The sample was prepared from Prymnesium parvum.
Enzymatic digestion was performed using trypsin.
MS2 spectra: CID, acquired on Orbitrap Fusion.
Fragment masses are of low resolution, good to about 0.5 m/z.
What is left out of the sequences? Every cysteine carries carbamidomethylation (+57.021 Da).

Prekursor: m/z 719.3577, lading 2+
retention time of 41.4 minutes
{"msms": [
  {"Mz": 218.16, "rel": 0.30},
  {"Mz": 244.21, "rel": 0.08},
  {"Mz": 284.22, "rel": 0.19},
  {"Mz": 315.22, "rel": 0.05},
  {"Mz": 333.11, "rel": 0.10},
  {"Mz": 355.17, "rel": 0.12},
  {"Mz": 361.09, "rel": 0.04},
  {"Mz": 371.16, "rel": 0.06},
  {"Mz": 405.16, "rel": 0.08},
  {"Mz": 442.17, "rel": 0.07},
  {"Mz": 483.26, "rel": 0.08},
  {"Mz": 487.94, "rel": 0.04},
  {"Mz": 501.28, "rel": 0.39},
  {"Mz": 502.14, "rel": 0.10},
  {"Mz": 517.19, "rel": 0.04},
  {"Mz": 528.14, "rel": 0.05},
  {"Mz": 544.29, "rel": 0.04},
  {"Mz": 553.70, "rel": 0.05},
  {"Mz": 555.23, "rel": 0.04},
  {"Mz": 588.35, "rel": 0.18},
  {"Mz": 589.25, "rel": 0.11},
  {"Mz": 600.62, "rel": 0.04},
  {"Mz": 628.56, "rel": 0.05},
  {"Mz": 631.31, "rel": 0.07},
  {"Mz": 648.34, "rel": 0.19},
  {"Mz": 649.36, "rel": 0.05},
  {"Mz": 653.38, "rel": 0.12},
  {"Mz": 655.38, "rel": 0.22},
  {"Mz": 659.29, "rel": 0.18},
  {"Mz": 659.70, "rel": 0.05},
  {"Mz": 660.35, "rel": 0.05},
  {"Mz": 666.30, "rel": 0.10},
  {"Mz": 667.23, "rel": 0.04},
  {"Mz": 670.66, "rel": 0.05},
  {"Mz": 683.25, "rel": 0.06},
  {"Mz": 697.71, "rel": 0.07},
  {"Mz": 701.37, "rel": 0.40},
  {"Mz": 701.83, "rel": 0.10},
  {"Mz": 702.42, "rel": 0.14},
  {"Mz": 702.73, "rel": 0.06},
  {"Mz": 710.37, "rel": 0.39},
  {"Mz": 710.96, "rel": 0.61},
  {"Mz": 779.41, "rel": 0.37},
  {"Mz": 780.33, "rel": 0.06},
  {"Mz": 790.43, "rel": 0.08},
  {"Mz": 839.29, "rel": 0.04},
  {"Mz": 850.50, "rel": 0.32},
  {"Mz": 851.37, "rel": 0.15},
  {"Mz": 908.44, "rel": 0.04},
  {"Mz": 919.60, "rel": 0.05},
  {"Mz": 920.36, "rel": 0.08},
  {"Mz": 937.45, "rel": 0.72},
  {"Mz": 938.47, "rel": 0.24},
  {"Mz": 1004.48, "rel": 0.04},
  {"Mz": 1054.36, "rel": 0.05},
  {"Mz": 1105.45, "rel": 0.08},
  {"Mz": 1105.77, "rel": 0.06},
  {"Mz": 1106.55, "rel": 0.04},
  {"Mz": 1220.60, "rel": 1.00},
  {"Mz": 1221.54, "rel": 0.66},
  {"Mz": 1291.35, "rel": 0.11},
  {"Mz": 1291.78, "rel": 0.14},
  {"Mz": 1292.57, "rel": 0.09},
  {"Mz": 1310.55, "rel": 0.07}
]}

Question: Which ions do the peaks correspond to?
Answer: 218.16 is y2 +AK, 333.11 is y3 +D, 501.28 is y5 +PA, 588.35 is y6 +S, 659.29 is y7 +A, 790.43 is y8 +M, 1004.48 is y10 +TL, 648.34 is b5, 779.41 is b6 +M, 850.50 is b7 +A, 937.45 is b8 +S, 1105.45 is b10 +PA, 1220.60 is b11 +D, 315.22 is y3-H2O, 483.26 is y5-H2O, 517.19 is b4-H2O, 631.31 is b5-NH3, 919.60 is b8-H2O, 920.36 is b8-NH3, 710.37 is parent-H2O²⁺, 502.14 is y5 iso1, 649.36 is b5 iso1, 780.33 is b6 iso1, 851.37 is b7 iso1, 938.47 is b8 iso1, 1221.54 is b11 iso1

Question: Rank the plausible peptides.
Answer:
  RYNTLMASPADAK (99%)

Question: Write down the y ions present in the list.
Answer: y2, y3, y5, y6, y7, y8 and y10.

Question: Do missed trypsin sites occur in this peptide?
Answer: 1 left uncut: after R1.

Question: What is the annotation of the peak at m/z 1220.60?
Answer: At m/z 1220.60 the ion is b11, which denotes the first 11 residues (RYNTLMASPAD), charge 1+.